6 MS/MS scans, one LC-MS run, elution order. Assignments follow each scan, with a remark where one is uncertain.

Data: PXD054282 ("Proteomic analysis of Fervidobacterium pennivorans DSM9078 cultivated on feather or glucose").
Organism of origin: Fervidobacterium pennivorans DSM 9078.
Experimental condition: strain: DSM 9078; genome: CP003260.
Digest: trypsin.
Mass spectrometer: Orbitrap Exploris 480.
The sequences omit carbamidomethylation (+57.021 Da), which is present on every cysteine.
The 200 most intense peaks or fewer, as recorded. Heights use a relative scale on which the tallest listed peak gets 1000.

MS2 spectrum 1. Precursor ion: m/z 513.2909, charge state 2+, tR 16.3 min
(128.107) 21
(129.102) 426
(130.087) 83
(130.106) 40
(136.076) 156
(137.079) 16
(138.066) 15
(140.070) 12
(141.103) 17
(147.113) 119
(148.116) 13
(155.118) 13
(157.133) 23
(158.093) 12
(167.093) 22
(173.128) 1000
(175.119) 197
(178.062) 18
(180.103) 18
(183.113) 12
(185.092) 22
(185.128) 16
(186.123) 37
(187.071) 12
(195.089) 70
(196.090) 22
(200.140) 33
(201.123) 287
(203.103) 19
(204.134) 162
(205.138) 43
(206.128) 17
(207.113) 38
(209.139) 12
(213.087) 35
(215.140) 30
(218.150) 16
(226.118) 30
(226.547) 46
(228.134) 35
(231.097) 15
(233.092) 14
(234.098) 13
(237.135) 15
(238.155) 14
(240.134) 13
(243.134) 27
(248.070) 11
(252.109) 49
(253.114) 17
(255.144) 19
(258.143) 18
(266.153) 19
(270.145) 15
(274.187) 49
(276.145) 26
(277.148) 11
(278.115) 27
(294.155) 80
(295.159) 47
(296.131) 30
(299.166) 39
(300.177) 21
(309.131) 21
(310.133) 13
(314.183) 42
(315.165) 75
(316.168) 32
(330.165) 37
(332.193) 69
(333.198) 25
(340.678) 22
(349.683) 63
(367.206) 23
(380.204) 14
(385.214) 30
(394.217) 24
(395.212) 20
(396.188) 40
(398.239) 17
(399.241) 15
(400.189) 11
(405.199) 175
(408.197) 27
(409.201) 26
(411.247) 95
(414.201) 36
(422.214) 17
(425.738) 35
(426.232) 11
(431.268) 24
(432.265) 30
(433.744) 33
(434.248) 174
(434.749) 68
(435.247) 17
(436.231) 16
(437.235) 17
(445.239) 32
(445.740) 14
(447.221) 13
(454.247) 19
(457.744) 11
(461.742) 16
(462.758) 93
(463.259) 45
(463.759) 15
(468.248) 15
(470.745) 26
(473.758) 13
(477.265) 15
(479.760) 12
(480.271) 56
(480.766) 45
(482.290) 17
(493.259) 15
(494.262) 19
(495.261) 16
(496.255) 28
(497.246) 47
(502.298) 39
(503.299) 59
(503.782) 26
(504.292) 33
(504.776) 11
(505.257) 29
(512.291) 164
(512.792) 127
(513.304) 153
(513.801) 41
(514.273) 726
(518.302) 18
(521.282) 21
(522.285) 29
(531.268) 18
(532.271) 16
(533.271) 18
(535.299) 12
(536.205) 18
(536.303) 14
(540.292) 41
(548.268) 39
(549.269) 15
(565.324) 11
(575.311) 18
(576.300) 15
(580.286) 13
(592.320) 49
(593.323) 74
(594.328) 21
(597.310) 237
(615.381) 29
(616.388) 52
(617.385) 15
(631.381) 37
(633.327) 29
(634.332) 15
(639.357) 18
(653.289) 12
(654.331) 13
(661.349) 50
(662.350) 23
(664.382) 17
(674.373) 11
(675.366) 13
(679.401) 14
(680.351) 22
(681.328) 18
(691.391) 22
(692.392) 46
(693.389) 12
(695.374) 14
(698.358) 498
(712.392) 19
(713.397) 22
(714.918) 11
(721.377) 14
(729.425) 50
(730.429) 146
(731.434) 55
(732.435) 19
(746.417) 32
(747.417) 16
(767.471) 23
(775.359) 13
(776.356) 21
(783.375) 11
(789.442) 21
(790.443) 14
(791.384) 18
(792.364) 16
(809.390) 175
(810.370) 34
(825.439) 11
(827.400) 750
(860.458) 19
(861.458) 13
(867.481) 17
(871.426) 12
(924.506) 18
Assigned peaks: {"147.113": "y1", "204.134": "y2", "332.193": "y3", "502.298": "y5", "615.381": "y6", "729.425": "y7", "433.744": "y8 2+", "294.155": "b3", "408.197": "b4", "521.282": "b5", "592.320": "b6", "691.391": "b7", "130.087": "y1-NH3", "186.123": "y2-H2O", "314.183": "y3-H2O", "315.165": "y3-NH3", "712.392": "y7-NH3", "276.145": "b3-H2O", "129.102": "a2", "380.204": "a4", "130.106": "a2 isotope", "148.116": "y1 isotope", "205.138": "y2 isotope", "277.148": "b3-H2O isotope", "316.168": "y3-NH3 isotope", "333.198": "y3 isotope", "434.248": "y8 2+ isotope", "434.749": "y8 2+ 2nd isotope", "435.247": "y8 2+ 3rd isotope", "503.299": "y5 isotope", "522.285": "b5 isotope", "593.323": "b6 isotope", "594.328": "b6 2nd isotope", "616.388": "y6 isotope", "617.385": "y6 2nd isotope", "692.392": "b7 isotope", "693.389": "b7 2nd isotope", "713.397": "y7-NH3 isotope", "730.429": "y7 isotope", "731.434": "y7 2nd isotope", "732.435": "y7 3rd isotope"}
Likeliest peptide: VGHNLAVQGK isolated at M+3
Conf.: 0.90
PTMs: none | Precursor neutral mass: 1024.567 Da (M+3 peak)

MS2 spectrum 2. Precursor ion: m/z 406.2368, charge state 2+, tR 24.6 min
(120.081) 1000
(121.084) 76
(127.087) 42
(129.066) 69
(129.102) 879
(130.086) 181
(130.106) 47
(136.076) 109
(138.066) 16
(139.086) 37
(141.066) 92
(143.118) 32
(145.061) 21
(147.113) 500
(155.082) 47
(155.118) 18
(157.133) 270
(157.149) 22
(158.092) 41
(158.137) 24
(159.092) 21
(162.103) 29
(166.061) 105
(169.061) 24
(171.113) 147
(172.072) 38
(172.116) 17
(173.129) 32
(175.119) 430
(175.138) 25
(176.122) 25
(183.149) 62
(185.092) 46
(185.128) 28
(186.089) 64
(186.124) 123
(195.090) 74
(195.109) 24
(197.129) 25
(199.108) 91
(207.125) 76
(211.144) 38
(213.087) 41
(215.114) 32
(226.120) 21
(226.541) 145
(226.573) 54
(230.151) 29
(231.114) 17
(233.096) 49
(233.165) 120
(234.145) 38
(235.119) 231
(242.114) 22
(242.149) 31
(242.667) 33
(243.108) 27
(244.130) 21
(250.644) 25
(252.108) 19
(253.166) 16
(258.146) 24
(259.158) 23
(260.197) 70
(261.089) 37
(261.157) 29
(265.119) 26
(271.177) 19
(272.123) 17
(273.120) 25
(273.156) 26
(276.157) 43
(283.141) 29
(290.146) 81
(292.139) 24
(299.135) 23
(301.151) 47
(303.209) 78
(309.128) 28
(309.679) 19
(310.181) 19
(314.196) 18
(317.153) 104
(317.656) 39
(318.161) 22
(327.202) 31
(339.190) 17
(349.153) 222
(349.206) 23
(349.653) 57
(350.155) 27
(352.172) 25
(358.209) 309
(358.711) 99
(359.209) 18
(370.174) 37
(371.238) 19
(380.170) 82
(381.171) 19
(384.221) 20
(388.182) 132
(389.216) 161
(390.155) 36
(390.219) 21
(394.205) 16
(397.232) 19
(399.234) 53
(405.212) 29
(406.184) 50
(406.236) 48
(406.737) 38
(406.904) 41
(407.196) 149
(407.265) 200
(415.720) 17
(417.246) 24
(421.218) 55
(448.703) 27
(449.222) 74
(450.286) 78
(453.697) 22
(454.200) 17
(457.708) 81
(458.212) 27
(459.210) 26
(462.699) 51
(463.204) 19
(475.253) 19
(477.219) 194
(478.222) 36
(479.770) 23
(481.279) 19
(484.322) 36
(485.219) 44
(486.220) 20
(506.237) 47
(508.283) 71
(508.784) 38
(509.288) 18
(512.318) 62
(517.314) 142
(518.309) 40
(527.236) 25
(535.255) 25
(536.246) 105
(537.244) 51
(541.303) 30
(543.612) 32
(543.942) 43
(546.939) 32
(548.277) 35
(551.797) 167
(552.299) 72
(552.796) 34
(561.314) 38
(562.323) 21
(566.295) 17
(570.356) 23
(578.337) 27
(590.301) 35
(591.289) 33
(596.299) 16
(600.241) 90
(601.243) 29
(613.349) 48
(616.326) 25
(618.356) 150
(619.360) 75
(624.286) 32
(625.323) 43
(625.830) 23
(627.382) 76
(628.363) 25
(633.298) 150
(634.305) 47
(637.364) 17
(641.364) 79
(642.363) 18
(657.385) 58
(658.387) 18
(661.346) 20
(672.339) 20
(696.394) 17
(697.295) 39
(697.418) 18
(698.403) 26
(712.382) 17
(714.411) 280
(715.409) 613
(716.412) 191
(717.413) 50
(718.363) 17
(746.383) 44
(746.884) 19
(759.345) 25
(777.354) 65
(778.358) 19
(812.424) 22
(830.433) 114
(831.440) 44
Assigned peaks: -
Likeliest peptide: no confident match
Precursor neutral mass: 810.459 Da

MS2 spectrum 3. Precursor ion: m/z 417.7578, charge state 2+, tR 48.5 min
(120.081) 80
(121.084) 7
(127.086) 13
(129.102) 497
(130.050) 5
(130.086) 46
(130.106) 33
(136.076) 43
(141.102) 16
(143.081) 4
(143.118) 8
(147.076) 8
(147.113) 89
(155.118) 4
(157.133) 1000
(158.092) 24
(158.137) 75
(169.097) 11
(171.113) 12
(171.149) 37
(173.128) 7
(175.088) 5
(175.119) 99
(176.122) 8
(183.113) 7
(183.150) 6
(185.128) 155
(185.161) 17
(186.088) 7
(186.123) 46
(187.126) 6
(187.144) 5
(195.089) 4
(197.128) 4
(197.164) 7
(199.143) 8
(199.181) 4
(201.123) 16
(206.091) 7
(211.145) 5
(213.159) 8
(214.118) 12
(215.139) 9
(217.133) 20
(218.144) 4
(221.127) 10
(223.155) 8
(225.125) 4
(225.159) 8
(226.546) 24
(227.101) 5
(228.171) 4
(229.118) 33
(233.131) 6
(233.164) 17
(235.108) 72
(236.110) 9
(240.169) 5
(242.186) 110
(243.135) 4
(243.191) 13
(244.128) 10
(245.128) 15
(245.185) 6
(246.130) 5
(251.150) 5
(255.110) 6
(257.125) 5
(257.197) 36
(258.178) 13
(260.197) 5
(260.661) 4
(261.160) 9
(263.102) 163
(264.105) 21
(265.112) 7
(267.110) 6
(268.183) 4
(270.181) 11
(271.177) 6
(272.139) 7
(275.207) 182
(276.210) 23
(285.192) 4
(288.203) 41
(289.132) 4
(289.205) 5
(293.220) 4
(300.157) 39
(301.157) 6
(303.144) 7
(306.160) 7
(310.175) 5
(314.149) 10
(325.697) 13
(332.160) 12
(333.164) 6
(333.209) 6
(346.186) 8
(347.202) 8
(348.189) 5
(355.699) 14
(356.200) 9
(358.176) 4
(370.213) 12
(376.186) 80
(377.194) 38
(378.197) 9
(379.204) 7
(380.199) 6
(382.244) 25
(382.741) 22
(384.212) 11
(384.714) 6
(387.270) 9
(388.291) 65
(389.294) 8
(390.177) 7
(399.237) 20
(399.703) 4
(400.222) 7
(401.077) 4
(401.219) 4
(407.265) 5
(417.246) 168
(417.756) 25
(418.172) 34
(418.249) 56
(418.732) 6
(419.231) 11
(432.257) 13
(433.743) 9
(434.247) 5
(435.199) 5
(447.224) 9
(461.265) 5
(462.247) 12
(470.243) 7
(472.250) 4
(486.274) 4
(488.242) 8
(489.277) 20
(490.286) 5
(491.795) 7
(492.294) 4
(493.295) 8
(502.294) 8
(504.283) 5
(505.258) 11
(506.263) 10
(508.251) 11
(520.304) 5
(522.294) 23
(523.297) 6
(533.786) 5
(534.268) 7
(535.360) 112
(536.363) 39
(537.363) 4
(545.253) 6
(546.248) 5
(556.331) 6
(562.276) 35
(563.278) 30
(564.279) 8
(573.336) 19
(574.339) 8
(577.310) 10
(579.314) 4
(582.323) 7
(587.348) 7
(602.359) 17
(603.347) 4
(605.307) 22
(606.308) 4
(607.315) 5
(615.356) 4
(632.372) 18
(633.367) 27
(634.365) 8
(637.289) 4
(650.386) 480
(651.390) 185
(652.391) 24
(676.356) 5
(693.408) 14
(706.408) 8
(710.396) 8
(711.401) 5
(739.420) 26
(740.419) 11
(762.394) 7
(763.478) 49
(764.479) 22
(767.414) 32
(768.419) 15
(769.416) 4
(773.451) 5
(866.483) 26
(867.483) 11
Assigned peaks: {"147.113": "y1", "275.207": "y2", "388.291": "y3", "535.360": "y4", "268.183": "y4 2+", "650.386": "y5", "325.697": "y5 2+", "763.478": "y6", "185.128": "b2", "300.157": "b3", "447.224": "b4", "129.102": "y1-H2O", "130.086": "y1-NH3", "257.197": "y2-H2O", "258.178": "y2-NH3", "632.372": "y5-H2O", "633.367": "y5-NH3", "157.133": "a2", "419.231": "a4", "417.756": "prec 2+", "201.123": "ID-CO internal", "229.118": "ID internal", "233.164": "FL-CO internal", "235.108": "DF-CO internal", "242.186": "LK internal", "261.160": "FL internal", "263.102": "DF internal", "376.186": "IDF internal", "504.283": "DFLK internal", "120.081": "imm(F)", "121.084": "imm(F) isotope", "130.106": "y1-H2O isotope", "158.137": "a2 isotope", "236.110": "DF-CO internal isotope", "243.191": "LK internal isotope", "264.105": "DF internal isotope", "276.210": "y2 isotope", "301.157": "b3 isotope", "389.294": "y3 isotope", "536.363": "y4 isotope", "537.363": "y4 2nd isotope", "634.365": "y5-NH3 isotope", "651.390": "y5 isotope", "652.391": "y5 2nd isotope", "764.479": "y6 isotope"}
Likeliest peptide: AIDFLKK
Conf.: 0.80
Close rivals: ALDFIKK, probability 0.15
I/L variants: identical fragment masses.
Precursor neutral mass: 833.501 Da

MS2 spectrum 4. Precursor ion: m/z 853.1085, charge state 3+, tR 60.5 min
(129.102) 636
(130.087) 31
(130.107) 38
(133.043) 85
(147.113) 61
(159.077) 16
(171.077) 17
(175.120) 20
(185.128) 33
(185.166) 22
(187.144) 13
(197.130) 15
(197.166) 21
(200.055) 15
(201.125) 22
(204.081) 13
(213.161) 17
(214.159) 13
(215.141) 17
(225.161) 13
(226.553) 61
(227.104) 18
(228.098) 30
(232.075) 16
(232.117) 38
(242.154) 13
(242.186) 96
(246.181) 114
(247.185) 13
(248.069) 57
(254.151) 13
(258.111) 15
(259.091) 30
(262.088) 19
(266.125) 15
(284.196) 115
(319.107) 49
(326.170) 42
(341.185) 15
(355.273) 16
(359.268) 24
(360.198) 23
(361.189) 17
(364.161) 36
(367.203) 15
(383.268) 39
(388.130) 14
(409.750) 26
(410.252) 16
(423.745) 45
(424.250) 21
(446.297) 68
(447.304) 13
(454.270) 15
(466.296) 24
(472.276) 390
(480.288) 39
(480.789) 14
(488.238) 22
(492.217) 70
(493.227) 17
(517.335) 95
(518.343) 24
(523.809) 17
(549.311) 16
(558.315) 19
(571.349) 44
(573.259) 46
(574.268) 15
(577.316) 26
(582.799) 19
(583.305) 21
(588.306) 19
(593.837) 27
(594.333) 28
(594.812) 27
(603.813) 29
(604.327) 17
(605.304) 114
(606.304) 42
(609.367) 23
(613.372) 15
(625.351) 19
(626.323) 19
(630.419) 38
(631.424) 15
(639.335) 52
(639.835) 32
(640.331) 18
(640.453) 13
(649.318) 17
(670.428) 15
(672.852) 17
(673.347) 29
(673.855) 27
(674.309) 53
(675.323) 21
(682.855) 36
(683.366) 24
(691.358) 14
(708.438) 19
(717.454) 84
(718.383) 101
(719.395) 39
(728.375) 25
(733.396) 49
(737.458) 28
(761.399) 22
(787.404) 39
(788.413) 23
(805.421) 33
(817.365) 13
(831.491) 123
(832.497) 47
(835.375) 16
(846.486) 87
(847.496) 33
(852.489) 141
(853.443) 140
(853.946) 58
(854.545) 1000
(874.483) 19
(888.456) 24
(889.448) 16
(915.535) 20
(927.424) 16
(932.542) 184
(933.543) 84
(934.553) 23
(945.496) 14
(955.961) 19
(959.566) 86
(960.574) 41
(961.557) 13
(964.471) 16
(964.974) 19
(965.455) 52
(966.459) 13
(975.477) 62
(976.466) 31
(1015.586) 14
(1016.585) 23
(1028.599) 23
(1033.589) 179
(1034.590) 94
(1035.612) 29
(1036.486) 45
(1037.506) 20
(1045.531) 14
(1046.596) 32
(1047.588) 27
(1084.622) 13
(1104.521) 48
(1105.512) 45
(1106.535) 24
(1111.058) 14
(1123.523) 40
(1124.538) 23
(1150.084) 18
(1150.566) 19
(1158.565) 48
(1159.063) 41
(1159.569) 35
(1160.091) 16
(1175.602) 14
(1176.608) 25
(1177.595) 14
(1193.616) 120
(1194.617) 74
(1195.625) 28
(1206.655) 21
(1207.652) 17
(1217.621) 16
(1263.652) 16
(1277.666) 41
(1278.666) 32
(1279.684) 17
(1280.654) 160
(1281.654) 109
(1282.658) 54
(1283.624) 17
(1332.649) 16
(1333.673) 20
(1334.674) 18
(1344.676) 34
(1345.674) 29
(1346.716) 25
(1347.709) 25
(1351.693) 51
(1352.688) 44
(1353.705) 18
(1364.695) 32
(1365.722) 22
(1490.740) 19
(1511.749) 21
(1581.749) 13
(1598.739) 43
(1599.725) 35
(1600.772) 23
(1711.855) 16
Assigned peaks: {"147.113": "y1", "246.181": "y2", "359.268": "y3", "446.297": "y4", "517.335": "y5", "630.419": "y6", "717.454": "y7", "831.491": "y8", "932.542": "y9", "1033.589": "y10", "1193.616": "y11", "1280.654": "y12", "1351.693": "y13", "1598.739": "y15", "1711.855": "y16", "1045.531": "y19 2+", "1158.565": "y21 2+", "242.186": "b2", "733.396": "b6", "367.203": "b6 2+", "846.486": "b7", "423.745": "b7 2+", "959.566": "b8", "480.288": "b8 2+", "1046.596": "b9", "523.809": "b9 2+", "603.813": "b10 2+", "1277.666": "b11", "639.335": "b11 2+", "1364.695": "b12", "682.855": "b12 2+", "129.102": "y1-H2O", "130.087": "y1-NH3", "215.141": "y4-NH3 2+", "1015.586": "y10-H2O", "1175.602": "y11-H2O", "1176.608": "y11-NH3", "1333.673": "y13-H2O", "1581.749": "y15-NH3", "225.161": "b2-NH3", "588.306": "b5-NH3", "1028.599": "b9-H2O", "594.812": "b10-H2O 2+", "319.107": "SCA internal", "364.161": "PEH internal", "492.217": "PEHQ internal", "605.304": "PEHQI internal", "718.383": "PEHQII internal", "133.043": "imm(C(cam))", "130.107": "y1-H2O isotope", "247.185": "y2 isotope", "424.250": "b7 2+ isotope", "447.304": "y4 isotope", "480.789": "b8 2+ isotope", "518.343": "y5 isotope", "606.304": "PEHQI internal isotope", "631.424": "y6 isotope", "639.835": "b11 2+ isotope", "640.331": "b11 2+ 2nd isotope", "832.497": "y8 isotope", "847.496": "b7 isotope", "933.543": "y9 isotope", "934.553": "y9 2nd isotope", "960.574": "b8 isotope", "1034.590": "y10 isotope", "1159.063": "y21 2+ isotope", "1159.569": "y21 2+ 2nd isotope", "1194.617": "y11 isotope", "1195.625": "y11 2nd isotope", "1278.666": "b11 isotope", "1281.654": "y12 isotope", "1282.658": "y12 2nd isotope", "1334.674": "y13-H2O isotope", "1352.688": "y13 isotope"}
Likeliest peptide: LKPEHQIISCASCTTNSIASIVK
Conf.: 0.99
PTMs: only the fixed ones | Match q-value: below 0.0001 | Precursor neutral mass: 2556.304 Da

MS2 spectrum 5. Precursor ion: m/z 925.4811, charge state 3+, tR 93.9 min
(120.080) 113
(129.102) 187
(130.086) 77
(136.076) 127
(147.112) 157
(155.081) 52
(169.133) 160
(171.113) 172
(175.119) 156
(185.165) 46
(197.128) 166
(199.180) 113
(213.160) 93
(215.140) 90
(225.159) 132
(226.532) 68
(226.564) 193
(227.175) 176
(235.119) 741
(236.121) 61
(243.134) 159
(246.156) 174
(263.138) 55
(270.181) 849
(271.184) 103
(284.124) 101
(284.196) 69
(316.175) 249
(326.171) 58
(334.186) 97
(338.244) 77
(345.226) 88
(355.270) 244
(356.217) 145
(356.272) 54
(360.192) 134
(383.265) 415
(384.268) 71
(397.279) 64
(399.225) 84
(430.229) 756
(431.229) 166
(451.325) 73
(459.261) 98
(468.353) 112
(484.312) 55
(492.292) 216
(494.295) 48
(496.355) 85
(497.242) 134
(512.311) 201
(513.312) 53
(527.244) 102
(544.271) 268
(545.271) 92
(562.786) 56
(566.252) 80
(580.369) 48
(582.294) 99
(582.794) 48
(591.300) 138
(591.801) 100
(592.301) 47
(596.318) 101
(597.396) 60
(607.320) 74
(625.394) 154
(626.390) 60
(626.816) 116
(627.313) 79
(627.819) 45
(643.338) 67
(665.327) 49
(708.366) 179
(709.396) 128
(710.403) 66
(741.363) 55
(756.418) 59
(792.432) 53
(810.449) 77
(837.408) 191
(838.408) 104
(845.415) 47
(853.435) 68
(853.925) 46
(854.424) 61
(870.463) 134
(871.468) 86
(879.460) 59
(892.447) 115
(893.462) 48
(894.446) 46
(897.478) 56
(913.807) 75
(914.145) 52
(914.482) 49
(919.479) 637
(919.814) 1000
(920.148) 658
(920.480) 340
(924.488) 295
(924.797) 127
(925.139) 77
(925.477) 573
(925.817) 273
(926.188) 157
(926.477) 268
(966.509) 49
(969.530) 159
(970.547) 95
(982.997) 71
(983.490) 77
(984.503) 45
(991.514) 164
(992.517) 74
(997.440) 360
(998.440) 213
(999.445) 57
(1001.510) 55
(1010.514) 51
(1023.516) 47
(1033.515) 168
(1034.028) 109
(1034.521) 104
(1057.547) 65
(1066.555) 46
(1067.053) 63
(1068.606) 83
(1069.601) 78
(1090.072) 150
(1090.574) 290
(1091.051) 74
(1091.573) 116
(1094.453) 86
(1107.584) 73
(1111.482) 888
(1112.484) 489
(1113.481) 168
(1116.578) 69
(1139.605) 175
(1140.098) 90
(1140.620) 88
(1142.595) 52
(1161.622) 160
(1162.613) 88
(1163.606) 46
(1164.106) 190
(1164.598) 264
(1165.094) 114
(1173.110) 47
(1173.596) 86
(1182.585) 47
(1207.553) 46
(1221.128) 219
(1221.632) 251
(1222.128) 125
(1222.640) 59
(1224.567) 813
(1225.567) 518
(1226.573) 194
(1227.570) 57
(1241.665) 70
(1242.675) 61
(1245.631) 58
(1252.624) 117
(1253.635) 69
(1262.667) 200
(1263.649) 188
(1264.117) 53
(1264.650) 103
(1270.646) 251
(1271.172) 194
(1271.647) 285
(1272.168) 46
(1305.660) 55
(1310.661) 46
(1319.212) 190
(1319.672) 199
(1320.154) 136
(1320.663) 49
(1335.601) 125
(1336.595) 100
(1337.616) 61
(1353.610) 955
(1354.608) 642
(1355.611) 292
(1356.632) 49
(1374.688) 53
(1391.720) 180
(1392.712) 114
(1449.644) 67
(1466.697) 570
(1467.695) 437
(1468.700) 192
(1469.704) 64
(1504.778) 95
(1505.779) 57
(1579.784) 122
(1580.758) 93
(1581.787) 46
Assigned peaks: -
Likeliest peptide: unknown
Precursor neutral mass: 2773.421 Da

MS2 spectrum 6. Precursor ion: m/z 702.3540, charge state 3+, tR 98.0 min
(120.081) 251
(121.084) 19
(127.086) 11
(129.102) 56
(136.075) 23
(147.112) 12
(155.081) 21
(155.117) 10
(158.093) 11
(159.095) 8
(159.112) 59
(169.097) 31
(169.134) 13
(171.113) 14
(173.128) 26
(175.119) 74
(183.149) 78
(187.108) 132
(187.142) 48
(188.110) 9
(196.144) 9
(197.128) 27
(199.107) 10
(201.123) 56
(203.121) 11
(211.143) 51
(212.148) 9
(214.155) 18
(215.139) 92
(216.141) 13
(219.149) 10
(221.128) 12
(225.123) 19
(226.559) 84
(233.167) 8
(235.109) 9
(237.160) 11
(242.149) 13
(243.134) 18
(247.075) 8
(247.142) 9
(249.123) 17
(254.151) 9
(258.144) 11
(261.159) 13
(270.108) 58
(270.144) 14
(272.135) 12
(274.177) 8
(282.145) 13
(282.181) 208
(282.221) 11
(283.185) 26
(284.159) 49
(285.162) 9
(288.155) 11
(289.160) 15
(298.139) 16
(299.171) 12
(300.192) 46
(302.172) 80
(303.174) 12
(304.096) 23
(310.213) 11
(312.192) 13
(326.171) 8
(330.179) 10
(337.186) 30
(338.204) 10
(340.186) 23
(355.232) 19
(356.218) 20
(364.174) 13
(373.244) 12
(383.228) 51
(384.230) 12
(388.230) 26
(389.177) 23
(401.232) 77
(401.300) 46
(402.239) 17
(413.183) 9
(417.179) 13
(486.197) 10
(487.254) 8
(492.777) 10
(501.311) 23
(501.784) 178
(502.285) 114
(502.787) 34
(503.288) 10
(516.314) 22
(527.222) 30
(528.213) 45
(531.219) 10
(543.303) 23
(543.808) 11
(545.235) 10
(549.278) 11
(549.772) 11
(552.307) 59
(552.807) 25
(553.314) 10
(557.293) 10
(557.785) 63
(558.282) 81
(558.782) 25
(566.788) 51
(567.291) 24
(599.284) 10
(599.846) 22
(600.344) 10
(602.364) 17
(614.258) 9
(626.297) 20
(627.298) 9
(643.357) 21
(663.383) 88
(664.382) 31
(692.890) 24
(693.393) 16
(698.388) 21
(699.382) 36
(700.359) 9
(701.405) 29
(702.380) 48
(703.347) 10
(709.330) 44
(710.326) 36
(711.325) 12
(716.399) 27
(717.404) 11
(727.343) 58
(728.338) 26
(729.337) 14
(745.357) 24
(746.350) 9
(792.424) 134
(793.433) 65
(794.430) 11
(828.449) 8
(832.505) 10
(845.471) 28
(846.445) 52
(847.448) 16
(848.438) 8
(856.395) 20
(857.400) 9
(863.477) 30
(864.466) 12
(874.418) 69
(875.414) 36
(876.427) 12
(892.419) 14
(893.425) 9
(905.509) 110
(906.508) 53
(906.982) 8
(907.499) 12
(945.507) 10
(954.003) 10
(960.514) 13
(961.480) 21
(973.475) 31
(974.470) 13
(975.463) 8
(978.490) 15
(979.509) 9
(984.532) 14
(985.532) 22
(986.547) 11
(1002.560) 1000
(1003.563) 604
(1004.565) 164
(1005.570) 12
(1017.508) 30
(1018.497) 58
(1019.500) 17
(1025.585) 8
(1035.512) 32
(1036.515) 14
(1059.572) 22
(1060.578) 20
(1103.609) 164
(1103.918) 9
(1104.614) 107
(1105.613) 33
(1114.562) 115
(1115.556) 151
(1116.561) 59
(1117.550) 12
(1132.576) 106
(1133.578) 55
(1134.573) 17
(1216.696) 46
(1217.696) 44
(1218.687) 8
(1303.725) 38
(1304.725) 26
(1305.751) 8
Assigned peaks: -
Likeliest peptide: no peptide assigned
Precursor neutral mass: 2104.040 Da